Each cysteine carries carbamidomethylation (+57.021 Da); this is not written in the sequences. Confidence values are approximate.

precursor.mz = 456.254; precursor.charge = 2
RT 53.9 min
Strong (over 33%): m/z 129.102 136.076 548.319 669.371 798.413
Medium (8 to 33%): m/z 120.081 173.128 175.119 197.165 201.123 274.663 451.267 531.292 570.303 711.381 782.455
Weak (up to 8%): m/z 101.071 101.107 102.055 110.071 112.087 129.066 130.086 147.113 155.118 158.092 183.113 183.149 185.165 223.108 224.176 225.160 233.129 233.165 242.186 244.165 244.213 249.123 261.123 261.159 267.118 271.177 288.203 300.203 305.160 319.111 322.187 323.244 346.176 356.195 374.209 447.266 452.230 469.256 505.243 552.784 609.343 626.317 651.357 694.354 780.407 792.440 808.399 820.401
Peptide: LSYPYIR, 99%
Modified residues: none | Theoretical neutral mass: 910.4913 Da | Matched intensity: 59% | Bonds covered: 6 of 6 | Order not fixed by the main ion series: none
Peak labels:
ion	m/z
immonium R-NH3	112.087
immonium Y	136.076
y1-NH3	158.092
a2	173.128
y1	175.119
b2-H2O	183.113
b2	201.123
int YP-CO	233.129
int YP	261.123
y2-NH3	271.177
y4 2+	274.663
y2	288.203
b3-H2O	346.176
y5 2+	356.195
int PYI	374.209
y3	451.267
y4-NH3	531.292
y4	548.319
y5-NH3	694.354
y5	711.381
y6-H2O	780.407
y6	798.413
Likely interfering peptide: KLVTFFR (2+), giving b2 242.186, y2 322.187, y3 469.256, y4 570.303, y5 669.371, y6 782.455

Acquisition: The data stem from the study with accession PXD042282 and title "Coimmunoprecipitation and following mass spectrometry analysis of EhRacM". The material is from Entamoeba histolytica HM-1:IMSS. Sample details: strain: HM-1:IMSS; material: trophozoites; genotype: HA-EhRacM overexpression; treatment: DSP crosslinking; medium: BIS medium; extract: anti-HA co-immunoprecipitation eluate. Digestion protease: trypsin. Acquisition instrument: Orbitrap Fusion Lumos.